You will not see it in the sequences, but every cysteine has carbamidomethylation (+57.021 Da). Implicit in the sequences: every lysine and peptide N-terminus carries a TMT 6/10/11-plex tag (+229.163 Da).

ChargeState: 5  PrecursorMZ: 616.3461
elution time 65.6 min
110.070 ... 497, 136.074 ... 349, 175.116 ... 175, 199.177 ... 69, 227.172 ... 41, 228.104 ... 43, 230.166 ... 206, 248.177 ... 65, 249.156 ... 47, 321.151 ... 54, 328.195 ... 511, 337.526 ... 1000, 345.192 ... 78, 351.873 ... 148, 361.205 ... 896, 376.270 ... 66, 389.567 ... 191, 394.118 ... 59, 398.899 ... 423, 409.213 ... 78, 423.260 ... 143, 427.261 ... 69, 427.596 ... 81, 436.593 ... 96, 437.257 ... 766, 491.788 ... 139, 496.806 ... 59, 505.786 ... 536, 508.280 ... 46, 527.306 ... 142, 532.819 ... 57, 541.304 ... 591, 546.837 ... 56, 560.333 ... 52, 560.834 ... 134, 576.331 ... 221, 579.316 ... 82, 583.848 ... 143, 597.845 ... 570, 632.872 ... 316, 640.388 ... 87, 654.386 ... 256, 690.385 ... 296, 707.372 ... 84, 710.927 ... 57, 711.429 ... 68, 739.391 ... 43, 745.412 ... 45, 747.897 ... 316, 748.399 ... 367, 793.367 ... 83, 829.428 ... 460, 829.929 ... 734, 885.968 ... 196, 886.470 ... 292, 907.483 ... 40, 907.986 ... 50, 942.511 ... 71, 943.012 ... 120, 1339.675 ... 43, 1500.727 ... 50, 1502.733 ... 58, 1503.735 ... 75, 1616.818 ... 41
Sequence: DNGKHALIIYDDLSKQAVAYR
Match confidence: almost certain, 99%
Modifications: only the fixed ones
Elemental formula: C130[13C]12H228N33[15N]3O39
Share of listed intensity explained: 81%
Bonds covered: 17 of 20
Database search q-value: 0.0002
Source protein: ATP synthase F(1) complex subunit alpha, mitochondrial (Atp5f1a, Q03265)
Position in protein: 302-322
Observed mass: 3076.694 Da
Residues the ladder does not order: N2-K4, A19-Y20
Peak identities: 175.116 = y1 | 409.213 = y3 | 508.280 = y4 | 579.316 = y5 | 707.372 = y6 | 532.819 = y7(2+) | 576.331 = y8(2+) | 632.872 = y9(2+) | 690.385 = y10(2+) | 747.897 = y11(2+) | 829.428 = y12(2+) | 885.968 = y13(2+) | 942.511 = y14(2+) | 345.192 = b1 | 437.257 = b4(2+) | 505.786 = b5(2+) | 337.526 = b5(3+) | 541.304 = b6(2+) | 361.205 = b6(3+) | 597.845 = b7(2+) | 398.899 = b7(3+) | 654.386 = b8(2+) | 436.593 = b8(3+) | 710.927 = b9(2+) | 907.483 = b12(2+) | 321.151 = y2-NH3 | 739.391 = y11-NH3(2+) | 199.177 = internal-LI-CO | 227.172 = internal-LI | 394.118 = internal-YDD | 110.070 = imm(H) | 136.074 = imm(Y) | 230.166 = intact tag | 711.429 = b9(2+) isotope | 748.399 = y11(2+) isotope | 829.929 = y12(2+) isotope | 886.470 = y13(2+) isotope | 907.986 = b12(2+) isotope | 943.012 = y14(2+) isotope

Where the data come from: Source organism: Mus musculus. Conditions of this sample: run type: fraction series; material: striatum; mixed conditions: vehicle + L-dopa and sitagliptin + L-dopa; fraction: fraction 09. The proteins underwent trypsin digestion. Fragmentation by HCD; spectra measured on Orbitrap Exploris 240.